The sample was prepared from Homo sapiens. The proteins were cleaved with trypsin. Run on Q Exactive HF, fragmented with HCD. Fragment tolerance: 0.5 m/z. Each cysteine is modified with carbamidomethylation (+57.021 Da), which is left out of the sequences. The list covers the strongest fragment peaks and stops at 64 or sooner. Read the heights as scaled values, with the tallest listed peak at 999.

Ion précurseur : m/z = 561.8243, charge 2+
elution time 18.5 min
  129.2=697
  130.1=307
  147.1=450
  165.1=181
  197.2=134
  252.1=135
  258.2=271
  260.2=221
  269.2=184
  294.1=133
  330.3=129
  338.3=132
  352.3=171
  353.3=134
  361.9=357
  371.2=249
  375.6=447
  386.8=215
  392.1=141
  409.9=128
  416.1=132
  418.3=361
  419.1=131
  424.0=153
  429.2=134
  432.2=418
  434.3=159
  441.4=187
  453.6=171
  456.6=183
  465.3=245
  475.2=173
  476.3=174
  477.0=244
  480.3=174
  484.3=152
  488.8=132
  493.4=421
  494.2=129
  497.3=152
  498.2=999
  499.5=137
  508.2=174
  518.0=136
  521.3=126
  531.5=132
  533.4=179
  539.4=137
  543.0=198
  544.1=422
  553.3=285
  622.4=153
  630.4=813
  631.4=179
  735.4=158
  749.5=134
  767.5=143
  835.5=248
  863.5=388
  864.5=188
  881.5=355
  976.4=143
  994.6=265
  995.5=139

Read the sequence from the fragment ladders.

The neutral mass calculated from the precursor m/z 561.8243 and charge 2+ is 1121.634 Da.

Take water plus a proton (19.018) as the start and read the y series from the C-terminus:
y1 147.1: +128.1 = K/Q
y2 260.2: +113.1 = L/I
y4 533.4: +273.2 = a mass that would fit C(+57.02) + L/I, or S + W
y5 630.4: +97.0 = P
y6 767.5: +137.1 = H
y7 881.5: +114.0 = N
y8 994.6: +113.1 = L/I
End of the y ladder to MH+: 128.0 = K/Q

Stepping through the b ions from the N-terminus, beginning from a proton (1.007):
b 493.4: +492.4 = residues left unassigned
b 863.5: +370.1 = residues left unassigned
What is left from the last b ion to MH+ less water: 241.1 = a mass that would fit K/Q + L/I

So far the sequence reads (K/Q)LNHP(273.2 Da)L(K/Q), with masses in place of the unread parts. Mass does not tell L from I, so L stands for either.

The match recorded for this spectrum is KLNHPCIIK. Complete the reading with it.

C(+57.02)I accounts for the 273.2 gap (calc. 273.115).
Calculated mass 1121.638 Da; observed 1121.634 Da.

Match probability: 0.99
Peak identities: y1-H2O = 129.2, y1 = 147.1, y2 = 260.2, b3-H2O = 338.3, b6^2 = 375.6, b7^2 = 432.2, y7^2 = 441.4, a4 = 465.3, b4-NH3 = 476.3, b4 = 493.4, b4+i = 494.2, y8^2 = 498.2, y4 = 533.4, y5 = 630.4, y5+i = 631.4, y6 = 767.5, a7 = 835.5, b7 = 863.5, y7 = 881.5, y8 = 994.6, y8+i = 995.5